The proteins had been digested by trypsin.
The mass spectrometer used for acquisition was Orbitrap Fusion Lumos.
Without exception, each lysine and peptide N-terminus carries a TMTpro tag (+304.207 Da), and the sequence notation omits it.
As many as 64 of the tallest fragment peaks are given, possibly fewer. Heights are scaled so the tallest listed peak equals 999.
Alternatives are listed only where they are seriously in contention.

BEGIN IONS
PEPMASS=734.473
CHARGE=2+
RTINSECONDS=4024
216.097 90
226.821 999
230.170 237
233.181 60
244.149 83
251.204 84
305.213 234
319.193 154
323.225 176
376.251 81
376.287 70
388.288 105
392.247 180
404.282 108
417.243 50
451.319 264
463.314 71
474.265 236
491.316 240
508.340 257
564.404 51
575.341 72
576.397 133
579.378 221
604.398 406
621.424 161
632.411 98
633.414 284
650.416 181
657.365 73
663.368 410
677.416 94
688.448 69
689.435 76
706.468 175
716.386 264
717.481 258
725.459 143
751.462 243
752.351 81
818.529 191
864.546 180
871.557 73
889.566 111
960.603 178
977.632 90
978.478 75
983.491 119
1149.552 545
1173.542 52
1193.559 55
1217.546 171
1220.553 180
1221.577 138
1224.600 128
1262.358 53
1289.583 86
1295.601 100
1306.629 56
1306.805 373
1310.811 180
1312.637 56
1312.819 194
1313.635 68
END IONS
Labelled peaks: y1 +K at 451.32, y2 +G at 508.34, y3 +A at 579.38, y4 +A at 650.42, y5 +T at 751.46, y6 +L at 864.55, y7 +L at 977.63, b1 +S at 392.25, b2 +V at 491.32, b3 +L at 604.40, b4 +L at 717.48, b5 +T at 818.53, b6 +A at 889.57, b7 +A at 960.60, b6-H2O at 871.56, a3 at 576.40, whole tag at 305.21
Candidate sequences:
1. SVLLTAAGK - confident
Mods: only the fixed ones
Chemical formula: C54[13C]14H120N12[15N]4O18
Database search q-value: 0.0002
Neutral mass: 1466.931 Da